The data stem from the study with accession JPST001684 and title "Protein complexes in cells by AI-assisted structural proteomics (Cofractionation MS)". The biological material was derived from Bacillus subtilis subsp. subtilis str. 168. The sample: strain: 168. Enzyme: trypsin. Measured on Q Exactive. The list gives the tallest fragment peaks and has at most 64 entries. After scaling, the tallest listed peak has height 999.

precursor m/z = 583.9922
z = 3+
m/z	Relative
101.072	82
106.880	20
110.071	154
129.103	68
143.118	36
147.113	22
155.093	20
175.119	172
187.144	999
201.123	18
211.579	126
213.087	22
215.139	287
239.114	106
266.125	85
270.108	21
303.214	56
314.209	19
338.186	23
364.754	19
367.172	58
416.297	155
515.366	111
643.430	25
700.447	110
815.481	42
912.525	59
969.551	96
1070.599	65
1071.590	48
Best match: TLVTHQTGPDGQVIKR - 99%
Modifications: none
Formula: C75H128N24O24
Error: +0.8 ppm
Species: Bacillus subtilis
Stretches of unproven order: T1-L2, T4-Q6
Peak identities:
175.12,y1+
303.21,y2+
416.30,y3+
515.37,y4+
643.43,y5+
700.45,y6+
815.48,y7+
912.53,y8+
969.55,y9+
1070.60,y10+
215.14,b2+
314.21,b3+
187.14,a2+
201.12,int. VT
213.09,int. PD
239.11,int. TH
266.13,int. HQ
270.11,int. GPD
367.17,int. THQ
101.07,imm Q
110.07,imm H